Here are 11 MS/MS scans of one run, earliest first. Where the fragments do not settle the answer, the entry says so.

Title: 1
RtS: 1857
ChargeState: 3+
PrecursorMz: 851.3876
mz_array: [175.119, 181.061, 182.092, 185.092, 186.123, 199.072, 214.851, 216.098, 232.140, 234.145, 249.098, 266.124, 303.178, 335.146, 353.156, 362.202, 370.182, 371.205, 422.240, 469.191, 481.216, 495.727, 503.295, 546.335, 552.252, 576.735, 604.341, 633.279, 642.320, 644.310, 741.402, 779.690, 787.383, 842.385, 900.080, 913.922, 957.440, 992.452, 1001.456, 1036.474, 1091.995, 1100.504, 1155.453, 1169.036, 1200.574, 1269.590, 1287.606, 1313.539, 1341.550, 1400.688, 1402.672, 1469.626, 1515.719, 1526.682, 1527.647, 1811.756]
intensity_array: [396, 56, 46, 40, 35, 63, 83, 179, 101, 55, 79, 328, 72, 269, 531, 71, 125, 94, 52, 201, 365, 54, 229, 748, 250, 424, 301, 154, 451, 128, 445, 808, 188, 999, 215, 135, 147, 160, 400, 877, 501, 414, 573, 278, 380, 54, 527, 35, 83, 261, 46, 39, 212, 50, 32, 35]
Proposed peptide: SQHQASSSSHDLSGSWEHTSLQR (firm, 99%)
Precursor error: -1.0 ppm
Observed mass: 2551.141 Da
Residues whose order the peaks leave open: S1-Q2, S8-H10, G14-E17, S20-L21
Annotated peaks: 175.12: y1; 199.07: b2-NH3; 216.10: b2; 266.12: int QH; 303.18: y2; 335.15: b3-H2O; 353.16: b3; 362.20: y6-H2O++; 371.21: y6++; 481.22: b4; 503.30: y4; 552.25: b5; 576.74: b11++; 604.34: y5; 633.28: b12++; 644.31: y11++; 741.40: y6; 779.69: y21+++; 913.92: y16++; 957.44: y17++; 992.45: y18-NH3++; 1036.47: y19++; 1092.00: y20-NH3++; 1100.50: y20++; 1169.04: y21++; 1200.57: y10; 1269.59: y11-H2O; 1287.61: y11; 1400.69: y12; 1515.72: y13; 1811.76: b17

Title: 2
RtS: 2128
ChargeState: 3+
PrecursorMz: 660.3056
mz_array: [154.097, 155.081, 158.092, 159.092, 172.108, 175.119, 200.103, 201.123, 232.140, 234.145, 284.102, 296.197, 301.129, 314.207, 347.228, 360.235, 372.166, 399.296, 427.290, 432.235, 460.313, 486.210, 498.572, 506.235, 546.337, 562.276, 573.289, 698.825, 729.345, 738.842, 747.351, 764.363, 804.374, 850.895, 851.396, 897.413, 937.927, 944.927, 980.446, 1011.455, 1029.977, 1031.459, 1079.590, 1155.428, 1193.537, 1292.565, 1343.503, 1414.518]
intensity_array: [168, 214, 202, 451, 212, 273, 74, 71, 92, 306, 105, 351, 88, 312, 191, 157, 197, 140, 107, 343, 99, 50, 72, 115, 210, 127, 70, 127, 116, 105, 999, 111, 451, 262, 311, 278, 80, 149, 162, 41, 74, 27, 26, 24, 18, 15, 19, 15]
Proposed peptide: NAWNPSGEGTSPGETYRR (good, 90%)
Precursor error: +1.0 ppm
Observed mass: 1977.895 Da
Residues whose order the peaks leave open: N1-A2, S6-E8, G9-R17
Annotated peaks: 155.08: int PG; 158.09: a2; 159.09: W immonium; 175.12: y1; 301.13: int WN; 372.17: b3; 486.21: b4; 562.28: y10++; 698.83: y13++; 738.84: y14-NH3++; 747.35: y14++; 764.36: y6-NH3; 804.37: y15++; 897.41: y16++

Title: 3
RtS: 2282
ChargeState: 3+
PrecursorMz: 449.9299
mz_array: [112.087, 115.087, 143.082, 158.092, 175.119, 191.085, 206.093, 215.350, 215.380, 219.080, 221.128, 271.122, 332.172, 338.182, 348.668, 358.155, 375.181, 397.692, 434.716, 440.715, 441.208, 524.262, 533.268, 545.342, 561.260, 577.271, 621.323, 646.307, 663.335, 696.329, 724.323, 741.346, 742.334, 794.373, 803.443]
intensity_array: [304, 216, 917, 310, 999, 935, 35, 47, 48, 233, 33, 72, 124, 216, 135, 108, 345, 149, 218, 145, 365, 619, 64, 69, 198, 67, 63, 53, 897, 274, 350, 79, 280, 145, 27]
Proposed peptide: RQYELLKLER (good, 90%)
Precursor error: +0.6 ppm
Observed mass: 1346.768 Da
Residues whose order the peaks leave open: R1-E4, K7-E9
Annotated peaks: 112.09: R-NH3 immonium; 158.09: y1-NH3; 175.12: y1; 545.34: y4; 577.27: b4; 803.44: b6

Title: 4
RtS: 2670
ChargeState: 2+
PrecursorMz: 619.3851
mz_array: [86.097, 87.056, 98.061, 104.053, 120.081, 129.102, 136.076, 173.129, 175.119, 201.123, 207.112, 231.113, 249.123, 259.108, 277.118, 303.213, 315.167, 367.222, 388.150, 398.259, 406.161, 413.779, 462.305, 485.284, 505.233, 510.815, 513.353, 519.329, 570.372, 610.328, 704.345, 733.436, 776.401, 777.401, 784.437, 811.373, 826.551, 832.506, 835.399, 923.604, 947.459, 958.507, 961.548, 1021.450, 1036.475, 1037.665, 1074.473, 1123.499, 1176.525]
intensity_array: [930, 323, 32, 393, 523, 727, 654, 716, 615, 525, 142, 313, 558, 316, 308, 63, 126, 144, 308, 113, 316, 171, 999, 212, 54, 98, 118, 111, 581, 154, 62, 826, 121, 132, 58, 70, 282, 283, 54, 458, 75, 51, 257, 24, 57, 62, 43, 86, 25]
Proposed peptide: SLNPPLTIVRK (good, 90%)
Precursor error: +0.2 ppm
Observed mass: 1236.756 Da
Residues whose order the peaks leave open: S1-L2, P5-V9, R10-K11
Annotated peaks: 86.10: L/I immonium; 87.06: N immonium; 129.10: y1-H2O; 173.13: a2; 201.12: b2; 303.21: y2; 315.17: b3; 413.78: y7++; 462.31: y8++; 510.82: y9-NH3++; 519.33: y9++; 826.55: y7; 923.60: y8
Likely also present: EFEVYGPIKR, charge 2, m/z 619.33; its peaks: 175.12: y1; 277.12: b2; 406.16: b3; 505.23: b4; 513.35: y4; 570.37: y5; 733.44: y6; 832.51: y7; 961.55: y8

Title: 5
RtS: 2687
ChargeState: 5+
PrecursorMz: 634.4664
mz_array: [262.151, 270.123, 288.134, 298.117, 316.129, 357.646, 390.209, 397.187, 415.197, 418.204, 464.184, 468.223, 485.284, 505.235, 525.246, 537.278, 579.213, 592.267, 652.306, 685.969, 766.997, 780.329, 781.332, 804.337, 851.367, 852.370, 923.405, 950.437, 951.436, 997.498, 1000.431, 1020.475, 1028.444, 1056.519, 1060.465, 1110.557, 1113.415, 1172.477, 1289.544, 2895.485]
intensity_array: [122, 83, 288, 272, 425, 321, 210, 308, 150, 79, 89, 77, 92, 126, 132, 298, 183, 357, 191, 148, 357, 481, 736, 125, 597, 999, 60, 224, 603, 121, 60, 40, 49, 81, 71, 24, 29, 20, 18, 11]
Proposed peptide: DGPHGDYQGGEGPGHDFRGGDFSSSDFQSR (good, 90%)
Precursor error: -1.1 ppm
Observed mass: 3167.296 Da
Residues whose order the peaks leave open: D1-G5, Y7-Q8, G9-E11, G12-R18, G19-D21, F22-S25, S29-R30
Annotated peaks: 262.15: y2; 390.21: y3; 464.18: b5; 537.28: y4; 579.21: b6; 652.31: y5; 685.97: y19+++; 767.00: y22+++; 1028.44: y19++; 1060.47: y9; 1113.42: b11; 1289.54: y12

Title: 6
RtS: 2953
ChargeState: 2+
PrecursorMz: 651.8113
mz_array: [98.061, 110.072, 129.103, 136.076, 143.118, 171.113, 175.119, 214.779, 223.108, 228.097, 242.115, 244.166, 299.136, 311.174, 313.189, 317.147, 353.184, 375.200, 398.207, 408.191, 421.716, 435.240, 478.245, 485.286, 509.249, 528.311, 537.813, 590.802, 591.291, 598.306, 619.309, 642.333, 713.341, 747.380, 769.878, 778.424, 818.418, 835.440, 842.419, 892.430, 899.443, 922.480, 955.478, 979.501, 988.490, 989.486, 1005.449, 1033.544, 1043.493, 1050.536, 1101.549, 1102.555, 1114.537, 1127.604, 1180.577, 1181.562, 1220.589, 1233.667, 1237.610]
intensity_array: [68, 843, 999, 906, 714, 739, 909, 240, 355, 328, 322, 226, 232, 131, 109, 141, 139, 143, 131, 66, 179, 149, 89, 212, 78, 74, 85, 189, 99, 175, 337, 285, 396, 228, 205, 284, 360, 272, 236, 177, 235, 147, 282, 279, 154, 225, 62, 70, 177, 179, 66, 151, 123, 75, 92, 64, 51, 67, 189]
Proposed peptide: STAGSGPFYLM[+15.9949]R (firm, 99%)
Precursor error: +0.5 ppm
Observed mass: 1301.608 Da
Residues whose order the peaks leave open: S1-T2, P7-F8, L10-M11
Annotated peaks: 136.08: Y immonium; 175.12: y1; 242.12: b3-H2O; 299.14: b4-H2O; 317.15: b4; 408.19: int PFY; 421.72: y6++; 435.24: y3; 598.31: y4; 778.42: y6-CH4SO; 842.42: y6; 899.44: y7; 922.48: y8-CH4SO; 979.50: y9-CH4SO; 1043.49: y9; 1050.54: y10-CH4SO; 1114.54: y10
Likely also present: VASSALGMGPQHAMQIAER, charge 3, m/z 651.99; its peaks: 171.11: b2; 375.20: y3; 747.38: y6; 818.42: y7; 955.48: y8; 1237.61: y11

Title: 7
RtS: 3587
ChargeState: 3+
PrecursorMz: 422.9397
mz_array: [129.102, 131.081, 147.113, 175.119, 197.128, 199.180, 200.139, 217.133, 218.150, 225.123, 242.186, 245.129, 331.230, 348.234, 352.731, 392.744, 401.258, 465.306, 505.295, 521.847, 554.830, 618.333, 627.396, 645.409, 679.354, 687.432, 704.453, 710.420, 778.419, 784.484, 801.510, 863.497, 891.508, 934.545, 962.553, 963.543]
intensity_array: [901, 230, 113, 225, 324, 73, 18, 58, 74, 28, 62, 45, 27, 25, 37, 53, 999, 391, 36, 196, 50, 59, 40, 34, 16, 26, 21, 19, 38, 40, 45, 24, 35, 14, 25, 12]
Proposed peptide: [-17.0265]-QIIKPFILRR (firm, 99%)
Precursor error: +0.0 ppm
Observed mass: 1265.797 Da
Residues whose order the peaks leave open: Q1-I2, I7-R9
Annotated peaks: 175.12: y1; 197.13: a2; 217.13: int PF-CO; 225.12: b2; 242.19: int IK; 245.13: int PF; 348.23: y8+++; 352.73: y5++; 392.74: y6-NH3++; 401.26: y6++; 465.31: y7++; 521.85: y8++; 627.40: int PFILR; 687.43: y5-NH3; 704.45: y5; 710.42: b6; 784.48: y6-NH3; 801.51: y6

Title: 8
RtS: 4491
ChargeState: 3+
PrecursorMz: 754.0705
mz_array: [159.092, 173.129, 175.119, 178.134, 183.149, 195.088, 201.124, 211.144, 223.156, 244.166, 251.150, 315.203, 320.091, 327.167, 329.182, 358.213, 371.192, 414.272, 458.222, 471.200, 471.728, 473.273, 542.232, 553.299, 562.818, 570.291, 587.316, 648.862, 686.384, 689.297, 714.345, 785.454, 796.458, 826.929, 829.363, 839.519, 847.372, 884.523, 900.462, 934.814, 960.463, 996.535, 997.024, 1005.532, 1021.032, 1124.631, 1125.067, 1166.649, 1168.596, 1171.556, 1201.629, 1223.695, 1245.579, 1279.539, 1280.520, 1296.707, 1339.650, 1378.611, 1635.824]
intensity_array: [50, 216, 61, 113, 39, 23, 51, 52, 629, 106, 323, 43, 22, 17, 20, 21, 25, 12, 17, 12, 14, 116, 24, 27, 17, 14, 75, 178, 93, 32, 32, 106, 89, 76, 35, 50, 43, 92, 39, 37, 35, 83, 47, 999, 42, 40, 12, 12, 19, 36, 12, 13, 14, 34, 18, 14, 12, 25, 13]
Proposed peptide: HIPLFPGSDWRDLPNIQVR (good, 90%)
Precursor error: -0.7 ppm
Observed mass: 2259.190 Da
Residues whose order the peaks leave open: H1-I2, P3-L4, P6-D9, W10-V18
Annotated peaks: 159.09: W immonium; 175.12: y1; 183.15: int IP-CO; 211.14: int IP; 223.16: a2; 251.15: b2; 358.21: int PLF; 648.86: y10++; 826.93: y14++; 900.46: y15++; 996.54: y17-H2O++; 997.02: y17-NH3++; 1005.53: y17++; 1296.71: y10; 1635.82: y14-NH3
Likely also present: GHFEAFGTLTDCVVVVNPQTK, charge 3, m/z 754.71; its peaks: 195.09: b2; 471.20: b4; 473.27: y4; 542.23: b5; 587.32: y5; 686.38: y6; 785.45: y7; 847.37: b8; 884.52: y8; 960.46: b9; 1201.63: y11; 1279.54: b12; 1378.61: b13

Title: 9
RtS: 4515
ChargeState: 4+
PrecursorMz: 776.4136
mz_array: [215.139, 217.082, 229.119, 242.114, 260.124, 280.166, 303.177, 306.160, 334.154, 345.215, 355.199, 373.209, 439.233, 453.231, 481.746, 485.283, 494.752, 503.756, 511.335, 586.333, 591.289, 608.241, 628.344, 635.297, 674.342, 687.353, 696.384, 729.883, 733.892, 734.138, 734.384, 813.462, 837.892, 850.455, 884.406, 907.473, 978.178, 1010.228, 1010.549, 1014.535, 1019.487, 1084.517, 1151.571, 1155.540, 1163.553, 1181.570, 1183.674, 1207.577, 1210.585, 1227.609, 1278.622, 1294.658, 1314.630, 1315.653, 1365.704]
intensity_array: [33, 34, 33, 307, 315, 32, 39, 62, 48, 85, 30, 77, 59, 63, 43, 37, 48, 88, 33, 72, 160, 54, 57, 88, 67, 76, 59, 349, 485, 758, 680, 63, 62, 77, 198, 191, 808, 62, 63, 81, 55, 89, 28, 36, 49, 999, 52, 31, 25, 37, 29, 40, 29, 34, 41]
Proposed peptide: AVPGELRTNHTLNNLVETLLREEAEGAR (tentative, 60%) or another sequence or form (tentative, 40%)
Observed mass: 3101.625 Da
Annotated peaks: 303.18: y3; 687.35: y12++; 850.46: y15++; 907.47: y16++; 978.18: y26+++; 1014.54: y18++

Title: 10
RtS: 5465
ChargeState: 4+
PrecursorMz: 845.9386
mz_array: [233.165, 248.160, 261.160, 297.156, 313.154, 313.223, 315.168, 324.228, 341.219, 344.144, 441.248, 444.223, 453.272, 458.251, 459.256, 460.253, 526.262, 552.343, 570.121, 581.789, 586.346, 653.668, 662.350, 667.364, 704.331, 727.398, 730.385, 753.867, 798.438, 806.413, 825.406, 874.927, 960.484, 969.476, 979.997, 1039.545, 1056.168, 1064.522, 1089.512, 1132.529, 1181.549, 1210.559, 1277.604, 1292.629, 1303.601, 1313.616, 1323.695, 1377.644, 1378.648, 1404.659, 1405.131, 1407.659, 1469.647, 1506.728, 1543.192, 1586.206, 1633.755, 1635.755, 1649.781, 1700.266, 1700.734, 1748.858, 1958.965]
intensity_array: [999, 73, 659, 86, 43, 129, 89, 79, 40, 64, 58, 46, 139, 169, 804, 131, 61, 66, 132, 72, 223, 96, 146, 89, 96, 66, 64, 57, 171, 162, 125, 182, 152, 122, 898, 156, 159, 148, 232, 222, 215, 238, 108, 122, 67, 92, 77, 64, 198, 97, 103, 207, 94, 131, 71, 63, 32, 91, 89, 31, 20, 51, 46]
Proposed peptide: VKGVDLDAPGSINGVPLLEVDLDSFEDKPWR (good, 90%)
Precursor error: -1.4 ppm
Observed mass: 3379.725 Da
Residues whose order the peaks leave open: V1-D7, P9-S11, I12-G14, P16-L17, L22-D23, S24-D27, P29-R31
Annotated peaks: 297.16: int SIN-H2O; 313.15: int APGS; 315.17: int SIN; 324.23: int PLL; 344.14: int DLD; 453.27: int PLLE; 458.25: y3; 526.26: int PGSING; 552.34: int PLLEV; 586.35: y4; 653.67: y16+++; 662.35: b14++; 667.36: int PLLEVD; 704.33: y11++; 727.40: b7; 753.87: y12++; 798.44: b8; 874.93: y14++; 980.00: y16++; 1039.55: b11; 1064.52: y8; 1292.63: y10; 1323.70: b14; 1407.66: y11; 1506.73: y12; 1635.76: y13; 1748.86: y14

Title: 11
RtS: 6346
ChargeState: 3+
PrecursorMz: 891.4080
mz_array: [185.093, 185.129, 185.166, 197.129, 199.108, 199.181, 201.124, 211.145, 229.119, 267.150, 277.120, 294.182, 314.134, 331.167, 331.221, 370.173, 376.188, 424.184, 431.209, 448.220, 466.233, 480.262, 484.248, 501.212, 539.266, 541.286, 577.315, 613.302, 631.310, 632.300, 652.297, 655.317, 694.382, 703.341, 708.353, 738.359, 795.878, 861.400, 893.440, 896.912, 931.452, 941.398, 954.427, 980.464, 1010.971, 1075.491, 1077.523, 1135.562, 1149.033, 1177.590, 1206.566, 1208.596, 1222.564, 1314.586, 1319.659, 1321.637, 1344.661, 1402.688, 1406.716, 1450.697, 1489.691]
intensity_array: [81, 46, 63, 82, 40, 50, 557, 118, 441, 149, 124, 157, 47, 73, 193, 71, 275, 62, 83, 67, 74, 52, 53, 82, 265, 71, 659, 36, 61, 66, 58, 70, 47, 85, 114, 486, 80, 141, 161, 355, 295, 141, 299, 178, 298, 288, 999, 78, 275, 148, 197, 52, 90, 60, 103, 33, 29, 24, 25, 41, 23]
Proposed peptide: DLFFELDAMDHLESFIAECDRR (good, 90%)
Precursor error: -0.9 ppm
Observed mass: 2671.202 Da
Residues whose order the peaks leave open: D1-L2, H11-D20
Annotated peaks: 185.13: int IA; 201.12: a2; 229.12: b2; 277.12: int FE; 331.22: y2; 376.19: b3; 652.30: b5; 738.36: y12++; 795.88: y13++; 861.40: y14++; 896.91: y15++; 954.43: y16++; 1010.97: y17++; 1075.49: y18++; 1149.03: y19++; 1222.56: y20++; 1321.64: y11-NH3

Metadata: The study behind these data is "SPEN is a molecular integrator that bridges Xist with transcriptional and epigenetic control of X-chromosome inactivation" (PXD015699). Sample: Mus musculus. Proteins were digested with trypsin. The mass spectrometer used was Q Exactive HF-X, with HCD as the fragmentation method.